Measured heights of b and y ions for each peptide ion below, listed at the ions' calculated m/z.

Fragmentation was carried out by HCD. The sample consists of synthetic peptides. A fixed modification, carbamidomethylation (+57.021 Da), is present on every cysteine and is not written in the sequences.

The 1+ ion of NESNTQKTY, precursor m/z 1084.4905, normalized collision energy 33
{546.22, 1.000} b_5;
{903.42, 0.930} b_8;
{411.22, 0.810} y_3;
{244.09, 0.740} b_2;
{674.27, 0.430} b_6;
{841.41, 0.380} y_7;
{445.17, 0.320} b_4;
{331.12, 0.270} b_3;
{539.28, 0.270} y_4;
{802.37, 0.250} b_7;
{640.33, 0.170} y_5;
{754.37, 0.150} y_6

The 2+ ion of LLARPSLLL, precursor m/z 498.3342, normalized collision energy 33
{751.48, 1.000} b_7;
{769.49, 0.430} y_7;
{864.57, 0.330} b_8;
{132.10, 0.270} y_1;
{638.40, 0.230} b_6;
{245.19, 0.150} y_2;
{882.58, 0.110} y_8;
{227.18, 0.090} b_2;
{454.31, 0.090} b_4;
{376.24, 0.050} b_7^2+;
{432.79, 0.030} b_8^2+;
{319.70, 0.020} b_6^2+;
{542.35, 0.020} y_5;
{698.46, 0.020} y_6

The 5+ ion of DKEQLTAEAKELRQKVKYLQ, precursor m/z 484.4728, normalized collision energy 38
{147.08, 1.000} y_1;
{501.23, 0.460} b_4;
{373.17, 0.360} b_3;
{244.13, 0.310} b_2;
{260.16, 0.250} y_2;
{752.45, 0.230} y_12^2+;
{568.66, 0.180} y_14^3+;
{652.89, 0.170} y_10^2+;
{816.98, 0.150} y_13^2+;
{602.35, 0.140} y_15^3+;
{716.94, 0.140} y_11^2+;
{588.37, 0.130} y_9^2+;
{551.32, 0.110} y_4;
{501.97, 0.090} y_12^3+;
{358.18, 0.060} b_6^2+;
{423.22, 0.060} y_3;
{614.31, 0.050} b_5;
{544.99, 0.040} y_13^3+;
{650.39, 0.040} y_5;
{458.22, 0.030} b_8^2+;
{852.49, 0.030} y_14^2+;
{251.12, 0.020} b_4^2+;
{478.29, 0.020} y_11^3+;
{392.58, 0.010} y_9^3+

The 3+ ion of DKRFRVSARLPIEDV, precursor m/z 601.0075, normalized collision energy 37
{233.11, 1.000} y_2;
{118.09, 0.833} y_1;
{352.20, 0.333} b_5^2+;
{701.40, 0.250} y_12^2+;
{558.82, 0.167} b_9^2+;
{572.29, 0.167} y_5;
{784.95, 0.167} b_13^2+;
{999.55, 0.167} y_9;
{1098.62, 0.167} y_10;
{400.23, 0.083} b_3

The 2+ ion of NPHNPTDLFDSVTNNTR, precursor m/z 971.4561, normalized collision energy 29
{865.91, 1.000} y_15^2+;
{1479.71, 0.920} y_13;
{791.40, 0.260} y_7;
{1593.75, 0.230} y_14;
{349.16, 0.190} b_3;
{463.20, 0.170} b_4;
{1166.58, 0.170} y_10;
{906.43, 0.110} y_8;
{1053.50, 0.110} y_9;
{914.43, 0.070} y_16^2+;
{605.30, 0.060} y_5;
{797.38, 0.060} y_14^2+;
{740.36, 0.040} y_13^2+;
{1281.61, 0.040} y_11;
{1382.65, 0.040} y_12;
{175.12, 0.020} y_1;
{212.10, 0.020} b_2;
{276.17, 0.020} y_2;
{390.21, 0.020} y_3;
{504.25, 0.020} y_4;
{704.37, 0.020} y_6;
{889.42, 0.020} b_8;
{1036.48, 0.020} b_9;
{1730.81, 0.020} y_15;
{776.33, 0.010} b_7

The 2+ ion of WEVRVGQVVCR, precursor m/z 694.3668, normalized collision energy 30
{536.81, 1.000} y_9^2+;
{175.12, 0.130} y_1;
{718.37, 0.120} y_6;
{817.43, 0.110} y_7;
{1053.58, 0.100} b_9;
{316.13, 0.090} b_2;
{954.52, 0.060} b_8;
{571.30, 0.050} b_4;
{1213.61, 0.050} b_10;
{434.22, 0.030} y_3;
{855.45, 0.030} b_7;
{335.15, 0.020} y_2;
{533.29, 0.020} y_4;
{661.35, 0.010} y_5

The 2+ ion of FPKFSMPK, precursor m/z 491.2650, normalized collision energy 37
{244.17, 1.000} y_2;
{609.31, 0.600} y_5;
{417.73, 0.450} y_7^2+;
{737.40, 0.450} y_6;
{147.11, 0.200} y_1;
{834.45, 0.190} y_7;
{462.24, 0.170} y_4;
{373.22, 0.130} b_3;
{375.21, 0.110} y_3;
{245.13, 0.100} b_2;
{369.20, 0.100} y_6^2+;
{607.32, 0.060} b_5;
{520.29, 0.040} b_4;
{304.17, 0.030} b_5^2+

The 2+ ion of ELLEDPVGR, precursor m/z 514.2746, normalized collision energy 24
{428.26, 1.000} y_4;
{672.33, 0.920} y_6;
{543.29, 0.890} y_5;
{243.13, 0.750} b_2;
{785.42, 0.740} y_7;
{393.21, 0.330} y_7^2+;
{232.14, 0.170} y_2;
{356.22, 0.090} b_3;
{214.63, 0.040} y_4^2+;
{449.75, 0.040} y_8^2+;
{485.26, 0.040} b_4;
{331.21, 0.030} y_3;
{600.29, 0.030} b_5;
{175.12, 0.020} y_1;
{336.67, 0.020} y_6^2+;
{898.50, 0.010} y_8

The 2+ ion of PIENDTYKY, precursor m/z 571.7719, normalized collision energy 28
{182.08, 1.000} y_1;
{932.40, 0.960} y_7;
{310.18, 0.610} y_2;
{803.36, 0.530} y_6;
{833.37, 0.400} b_7;
{211.14, 0.340} b_2;
{961.46, 0.280} b_8;
{473.24, 0.230} y_3;
{574.29, 0.230} y_4;
{670.30, 0.230} b_6;
{569.26, 0.220} b_5;
{689.31, 0.190} y_5;
{340.19, 0.180} b_3;
{1045.48, 0.070} y_8;
{454.23, 0.060} b_4

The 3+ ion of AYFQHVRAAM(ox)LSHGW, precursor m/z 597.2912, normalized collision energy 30
{778.38, 1.000} y_13^2+;
{235.11, 0.940} b_2;
{640.82, 0.780} y_11^2+;
{205.10, 0.650} y_1;
{262.12, 0.610} y_2;
{704.85, 0.420} y_12^2+;
{399.18, 0.390} y_3;
{572.29, 0.310} y_10^2+;
{522.76, 0.290} y_9^2+;
{696.35, 0.270} b_12^2+;
{486.21, 0.170} y_4;
{382.18, 0.130} b_3;
{451.74, 0.130} b_7^2+;
{596.29, 0.120} b_10^2+;
{652.83, 0.100} b_11^2+;
{487.25, 0.090} b_8^2+;
{859.91, 0.090} y_14^2+;
{793.39, 0.080} b_14^2+;
{599.29, 0.070} y_5;
{647.29, 0.070} b_5;
{324.15, 0.060} b_5^2+;
{764.88, 0.030} b_13^2+;
{817.37, 0.030} y_7;
{888.40, 0.030} y_8;
{1044.50, 0.030} y_9;
{1391.69, 0.020} b_12

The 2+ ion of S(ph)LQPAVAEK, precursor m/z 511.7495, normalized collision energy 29
{614.35, 1.000} y_6;
{347.19, 0.090} y_3;
{147.11, 0.080} y_1;
{742.41, 0.060} y_7;
{409.15, 0.040} b_3;
{446.26, 0.040} y_4;
{517.30, 0.030} y_5;
{276.16, 0.020} y_2;
{281.09, 0.020} b_2;
{307.68, 0.020} y_6^2+

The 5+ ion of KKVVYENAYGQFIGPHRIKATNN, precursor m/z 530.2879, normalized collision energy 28
{554.30, 1.000} y_10^2+;
{610.85, 0.580} y_11^2+;
{684.38, 0.500} y_12^2+;
{640.84, 0.340} b_11^2+;
{525.79, 0.270} y_9^2+;
{466.76, 0.240} b_8^2+;
{133.06, 0.180} y_1;
{129.10, 0.170} b_2^2+;
{776.92, 0.170} y_14^2+;
{714.37, 0.150} b_12^2+;
{576.81, 0.140} b_10^2+;
{548.30, 0.120} b_9^2+;
{431.25, 0.070} b_7^2+;
{932.52, 0.070} b_8;
{748.41, 0.060} y_13^2+;
{518.28, 0.050} y_14^3+;
{456.59, 0.040} y_12^3+;
{572.64, 0.040} y_15^3+;
{858.45, 0.040} y_15^2+;
{455.33, 0.030} b_4;
{618.40, 0.030} b_5;
{747.44, 0.030} b_6;
{799.42, 0.030} b_14^2+;
{247.10, 0.020} y_2;
{257.20, 0.020} b_2;
{348.15, 0.020} y_3;
{356.27, 0.020} b_3;
{407.57, 0.020} y_11^3+;
{419.19, 0.020} y_4;
{499.28, 0.020} y_13^3+;
{547.28, 0.020} y_5;
{596.32, 0.020} y_16^3+;
{861.48, 0.020} b_7;
{1152.60, 0.020} b_10;
{374.22, 0.010} b_6^2+